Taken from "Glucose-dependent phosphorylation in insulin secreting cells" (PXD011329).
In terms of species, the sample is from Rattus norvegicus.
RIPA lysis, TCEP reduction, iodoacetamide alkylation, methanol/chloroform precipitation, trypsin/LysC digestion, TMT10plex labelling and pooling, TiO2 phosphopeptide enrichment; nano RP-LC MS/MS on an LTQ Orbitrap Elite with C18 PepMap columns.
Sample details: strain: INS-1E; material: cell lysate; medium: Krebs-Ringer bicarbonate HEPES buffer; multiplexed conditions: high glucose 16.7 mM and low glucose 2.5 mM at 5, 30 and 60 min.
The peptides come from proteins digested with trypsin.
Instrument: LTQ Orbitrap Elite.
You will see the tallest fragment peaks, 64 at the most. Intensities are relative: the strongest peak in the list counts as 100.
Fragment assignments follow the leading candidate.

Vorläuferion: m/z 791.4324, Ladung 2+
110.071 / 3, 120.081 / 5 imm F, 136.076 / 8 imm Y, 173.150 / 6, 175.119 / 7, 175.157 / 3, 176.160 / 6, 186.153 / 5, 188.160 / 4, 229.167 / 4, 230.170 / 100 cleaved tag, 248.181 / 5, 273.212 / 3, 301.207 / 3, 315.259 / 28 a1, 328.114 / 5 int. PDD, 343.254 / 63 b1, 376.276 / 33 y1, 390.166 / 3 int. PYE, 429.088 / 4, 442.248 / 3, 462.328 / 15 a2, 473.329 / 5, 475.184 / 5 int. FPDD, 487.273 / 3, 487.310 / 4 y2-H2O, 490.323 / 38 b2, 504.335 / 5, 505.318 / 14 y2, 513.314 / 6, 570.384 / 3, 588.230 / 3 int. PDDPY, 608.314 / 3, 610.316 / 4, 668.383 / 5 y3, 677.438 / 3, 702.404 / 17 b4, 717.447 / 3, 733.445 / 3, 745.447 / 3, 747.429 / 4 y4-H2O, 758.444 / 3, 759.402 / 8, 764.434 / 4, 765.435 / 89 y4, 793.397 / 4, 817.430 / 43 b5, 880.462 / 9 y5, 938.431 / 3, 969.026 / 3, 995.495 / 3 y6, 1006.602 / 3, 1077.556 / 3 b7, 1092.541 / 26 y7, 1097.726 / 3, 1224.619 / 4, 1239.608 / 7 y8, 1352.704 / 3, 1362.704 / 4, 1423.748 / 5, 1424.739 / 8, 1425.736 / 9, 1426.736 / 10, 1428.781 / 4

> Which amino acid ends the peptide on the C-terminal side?
The residue is lysine (K).

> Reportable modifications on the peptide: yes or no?
Yes, it carries a TMT 6/10/11-plex tag on the N-terminus and a TMT 6/10/11-plex tag on K9.

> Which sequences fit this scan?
{"(tmt)-LFPDDPYEK(tmt)": "99%"}

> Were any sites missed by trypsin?
Missed sites: 0.

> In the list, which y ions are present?
y1, y2, y3, y4, y5, y6, y7 and y8.

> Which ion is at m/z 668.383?
m/z 668.383, ion y3, the last 3 residues (YEK), charge 1+.